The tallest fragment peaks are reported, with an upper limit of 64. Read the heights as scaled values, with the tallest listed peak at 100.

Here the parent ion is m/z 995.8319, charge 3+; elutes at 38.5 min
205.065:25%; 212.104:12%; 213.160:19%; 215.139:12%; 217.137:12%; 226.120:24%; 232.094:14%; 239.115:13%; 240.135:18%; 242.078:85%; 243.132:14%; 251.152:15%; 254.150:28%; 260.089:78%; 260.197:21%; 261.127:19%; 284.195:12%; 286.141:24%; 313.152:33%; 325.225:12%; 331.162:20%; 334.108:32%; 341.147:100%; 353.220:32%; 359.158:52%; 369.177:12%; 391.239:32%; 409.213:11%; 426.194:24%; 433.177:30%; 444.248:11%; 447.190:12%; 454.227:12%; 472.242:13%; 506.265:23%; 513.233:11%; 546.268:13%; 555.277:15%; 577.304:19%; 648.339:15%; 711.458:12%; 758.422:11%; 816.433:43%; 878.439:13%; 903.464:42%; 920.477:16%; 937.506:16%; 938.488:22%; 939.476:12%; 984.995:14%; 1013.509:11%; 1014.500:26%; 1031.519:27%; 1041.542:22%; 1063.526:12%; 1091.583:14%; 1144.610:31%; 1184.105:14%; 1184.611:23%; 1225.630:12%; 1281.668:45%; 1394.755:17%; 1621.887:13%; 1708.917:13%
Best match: DGSVIM[Oxidation]GEVIEMSGGLLHIQSPAAADMIK
How sure: near certain, 99%
Mods: oxidation on M6 | Formula: C127H213N33O43S3 | Monoisotopic mass: 2984.4657 Da | Error: +2.7 ppm | Intensity explained: 79% | Backbone bonds with an ion: 21 of 28 | Protein: DUF481 domain-containing protein (NITMOv2_0200, A0A0K2G6T4) | Protein positions: 34-62 | Organism: Nitrospira moscoviensis | Measured neutral mass: 2984.474 Da
Explained peaks: {"y(2)": 260.197, "y(3)": 391.239, "y(4)": 506.265, "y(5)": 577.304, "y(6)": 648.339, "y(8)": 816.433, "y(9)": 903.464, "y(10)": 1031.519, "y(11)": 1144.610, "y(12)": 1281.668, "y(13)": 1394.755, "y(16)": 1621.887, "y(17)": 1708.917, "y(18)++": 920.477, "y(19)++": 984.995, "y(20)++": 1041.542, "y(23)++": 1184.105, "y(27)+++": 938.488, "b(3)": 260.089, "b(4)": 359.158, "b(5)": 472.242, "y(10)-H2O": 1013.509, "y(10)-NH3": 1014.500, "b(3)-H2O": 242.078, "b(4)-H2O": 341.147, "b(5)-H2O": 454.227, "b(6)-CH4SO": 555.277, "a(3)": 232.094, "a(4)": 331.162, "a(5)": 444.248, "internal M[Oxidation]G": 205.065, "internal VI": 213.160, "internal IE-CO": 215.139, "internal PAA": 240.135, "internal IE": 243.132, "internal LH": 251.152, "internal IM[Oxidation]": 261.127, "internal GLL": 284.195, "internal GEV": 286.141, "internal QSP": 313.152, "internal M[Oxidation]GE": 334.108, "internal M[Oxidation]GEV": 433.177, "internal IM[Oxidation]GE": 447.190, "y(23)++ iso1": 1184.611}

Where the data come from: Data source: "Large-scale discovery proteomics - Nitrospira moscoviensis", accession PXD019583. The specimen is from Nitrospira moscoviensis. Recorded for this sample: strain: M-1; genome: NZ_CP011801.1; material: cells; medium: NOB mineral salts medium with nitrite; setting: membrane bioreactor, steady state; extract: membrane protein fraction (DDM solubilised). The protease used was trypsin. Run on Q Exactive.